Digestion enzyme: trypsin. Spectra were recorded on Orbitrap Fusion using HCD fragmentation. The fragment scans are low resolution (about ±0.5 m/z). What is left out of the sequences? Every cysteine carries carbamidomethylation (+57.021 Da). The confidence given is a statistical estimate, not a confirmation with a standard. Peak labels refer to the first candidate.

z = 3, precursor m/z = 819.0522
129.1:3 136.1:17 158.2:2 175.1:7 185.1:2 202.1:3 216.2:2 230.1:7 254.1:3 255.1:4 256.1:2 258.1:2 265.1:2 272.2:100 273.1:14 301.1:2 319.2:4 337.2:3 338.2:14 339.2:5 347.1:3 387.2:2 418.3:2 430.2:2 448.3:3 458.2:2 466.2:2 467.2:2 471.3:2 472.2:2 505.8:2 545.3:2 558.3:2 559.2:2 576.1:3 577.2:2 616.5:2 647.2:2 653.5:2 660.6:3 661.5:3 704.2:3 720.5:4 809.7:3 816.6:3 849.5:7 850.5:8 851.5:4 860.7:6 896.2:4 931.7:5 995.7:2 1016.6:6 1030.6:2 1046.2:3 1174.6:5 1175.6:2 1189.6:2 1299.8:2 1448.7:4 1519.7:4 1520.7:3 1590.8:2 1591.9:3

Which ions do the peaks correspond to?
y2: 272.2
imm Y: 136.1
y1: 175.1
y11: 1174.6
y19(2+): 931.7
y18(2+): 896.2
y7: 816.6
y21(2+): 1046.2
b3: 202.1
b4-H2O: 347.1
b5-H2O: 448.3
y2-H2O: 254.1
y11 iso1: 1175.6
y9: 1030.6
b5: 466.2
b7-H2O: 647.2
y1-NH3: 158.2
y3: 387.2

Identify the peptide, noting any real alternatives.
GGSYTQAAGSDSAQGSDVSLTKDPR
Estimated confidence: 0.99
Other contenders: none

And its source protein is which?
HLA class I histocompatibility antigen, A-1 alpha chain A*03:01:0:01 (A0A481DV98), residues 387 to 411 (shared; other genes: 34).

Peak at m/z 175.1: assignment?
Peak at m/z 175.1, assigned y1: the last residue (R), charge 1+.